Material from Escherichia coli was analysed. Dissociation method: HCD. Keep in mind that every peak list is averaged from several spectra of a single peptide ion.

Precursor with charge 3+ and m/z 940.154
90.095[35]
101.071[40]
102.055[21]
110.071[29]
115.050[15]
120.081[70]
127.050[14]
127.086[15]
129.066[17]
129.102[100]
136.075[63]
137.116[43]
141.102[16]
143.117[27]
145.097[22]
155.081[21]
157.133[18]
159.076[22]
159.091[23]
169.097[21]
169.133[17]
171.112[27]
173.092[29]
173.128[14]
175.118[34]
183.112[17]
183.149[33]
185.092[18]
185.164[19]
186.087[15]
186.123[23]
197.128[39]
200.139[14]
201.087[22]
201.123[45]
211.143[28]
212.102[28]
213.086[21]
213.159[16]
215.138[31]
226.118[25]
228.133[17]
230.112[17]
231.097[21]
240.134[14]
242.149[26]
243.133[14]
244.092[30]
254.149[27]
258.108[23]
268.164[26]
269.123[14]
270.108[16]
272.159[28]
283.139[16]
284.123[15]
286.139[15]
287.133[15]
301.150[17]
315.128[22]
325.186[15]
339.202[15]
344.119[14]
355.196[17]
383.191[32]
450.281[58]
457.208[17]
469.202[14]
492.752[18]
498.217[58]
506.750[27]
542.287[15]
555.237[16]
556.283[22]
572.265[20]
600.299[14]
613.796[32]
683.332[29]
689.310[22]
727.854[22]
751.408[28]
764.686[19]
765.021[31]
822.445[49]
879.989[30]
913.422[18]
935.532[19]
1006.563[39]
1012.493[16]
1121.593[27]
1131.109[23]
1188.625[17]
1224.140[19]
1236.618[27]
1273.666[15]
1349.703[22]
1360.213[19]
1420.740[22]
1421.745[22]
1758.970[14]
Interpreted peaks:
mz,ion
175.118,y1
450.281,y3
751.408,y6
822.445,y7
935.532,y8
1006.563,y9
1121.593,y10
1236.618,y11
1349.703,y12
1420.740,y13
1758.970,y16
879.989,y16^2
120.081,imm. F
1421.745,y13 iso1
Best match: STTAPSN[Deamidated]LTADPLKALDDAIASVDKFR (fairly confident, 90%)
Mods: deamidation on N7; Calculated mass: 2817.4396 Da; Intensity explained: 19%; Backbone bonds with an ion: 11 of 26